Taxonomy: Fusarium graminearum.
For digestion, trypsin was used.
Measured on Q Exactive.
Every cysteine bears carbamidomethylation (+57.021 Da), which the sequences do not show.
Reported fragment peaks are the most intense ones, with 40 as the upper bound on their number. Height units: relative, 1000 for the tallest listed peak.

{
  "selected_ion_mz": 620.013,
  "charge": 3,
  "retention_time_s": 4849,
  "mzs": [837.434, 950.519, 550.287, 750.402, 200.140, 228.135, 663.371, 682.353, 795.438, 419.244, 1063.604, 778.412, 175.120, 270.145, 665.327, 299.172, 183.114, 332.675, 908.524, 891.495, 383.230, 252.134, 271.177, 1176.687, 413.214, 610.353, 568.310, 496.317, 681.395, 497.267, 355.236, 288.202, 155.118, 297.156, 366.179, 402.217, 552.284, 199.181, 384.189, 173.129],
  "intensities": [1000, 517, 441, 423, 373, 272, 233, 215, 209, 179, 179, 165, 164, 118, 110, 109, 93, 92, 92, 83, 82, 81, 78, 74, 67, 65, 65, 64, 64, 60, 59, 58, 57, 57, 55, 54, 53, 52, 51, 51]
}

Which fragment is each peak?
* 175.120 = y(1)
* 200.140 = a(2)
* 228.135 = b(2)
* 252.134 = internal PTA-H2O
* 270.145 = internal PTA
* 271.177 = a(3)
* 288.202 = y(2)
* 299.172 = b(3)
* 383.230 = internal PTAL
* 384.189 = internal ANPT
* 402.217 = y(3)-NH3
* 413.214 = b(4)
* 419.244 = y(3)
* 496.317 = internal PTALL
* 550.287 = y(4)
* 663.371 = y(5)
* 665.327 = b(7)-NH3
* 682.353 = b(7)
* 750.402 = y(6)
* 778.412 = b(8)-NH3
* 795.438 = b(8)
* 837.434 = y(7)
* 891.495 = b(9)-NH3
* 908.524 = b(9)
* 950.519 = y(8)
* 1063.604 = y(9)
* 1176.687 = y(10)

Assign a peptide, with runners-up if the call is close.
NLANPTALLLSSIMMLR, probability 0.99

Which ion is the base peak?
m/z 837.434: y(7), the last 7 residues (SSIMMLR), charge 1+.

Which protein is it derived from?
Isocitrate dehydrogenase [NAD] subunit 2, mitochondrial (FUG_LOCUS187906, A0A2H3FRB4, Gibberella zeae), residues 319 to 335.

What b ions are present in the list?
b2, b3, b4, b7, b8 and b9.